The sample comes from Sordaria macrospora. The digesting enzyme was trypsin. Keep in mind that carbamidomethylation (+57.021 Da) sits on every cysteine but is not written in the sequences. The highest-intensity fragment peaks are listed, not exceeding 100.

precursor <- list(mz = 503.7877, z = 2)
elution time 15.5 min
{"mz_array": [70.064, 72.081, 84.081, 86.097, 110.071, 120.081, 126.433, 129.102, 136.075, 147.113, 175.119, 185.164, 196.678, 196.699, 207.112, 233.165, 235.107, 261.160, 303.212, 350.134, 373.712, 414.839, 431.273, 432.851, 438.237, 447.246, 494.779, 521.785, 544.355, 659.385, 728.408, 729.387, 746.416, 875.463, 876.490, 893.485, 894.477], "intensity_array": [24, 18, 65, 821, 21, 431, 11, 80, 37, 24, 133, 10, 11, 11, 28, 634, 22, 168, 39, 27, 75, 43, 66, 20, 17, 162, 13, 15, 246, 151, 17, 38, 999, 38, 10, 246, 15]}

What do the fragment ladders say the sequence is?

The precursor sits at m/z 503.7877 with charge 2+, so the neutral mass is 1005.561 Da.

Start at 19.018 (water plus a proton) and follow the y series from the C-terminus:
y1 175.119: +156.101 = R
y2 303.212: +128.093 = K
y3 431.273: +128.061 = Q
y4 544.355: +113.082 = L/I
y5 659.385: +115.030 = D
y6 746.416: +87.031 = S
y7 893.485: +147.069 = F
Last y ion to MH+: 113.08 = L/I

The spectrum matches IFSDLQKR, whose calculated mass is 1005.561 Da. The steps do not tell L from I, so the letters chosen there are not shown by the ladders.

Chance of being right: 99%
Peak identities: [(84.08, "Imm-K-NH3"), (86.10, "Imm-L/I"), (120.08, "Imm-F"), (175.12, "y1"), (207.11, "internal-FS-CO"), (233.17, "a2"), (235.11, "internal-FS"), (261.16, "b2"), (303.21, "y2"), (350.13, "internal-FSD"), (373.71, "y6++"), (431.27, "y3"), (438.24, "y7-H2O++"), (447.25, "y7++"), (494.78, "precursor-H2O++"), (544.36, "y4"), (659.39, "y5"), (728.41, "y6-H2O"), (729.39, "y6-NH3"), (746.42, "y6"), (893.49, "y7")]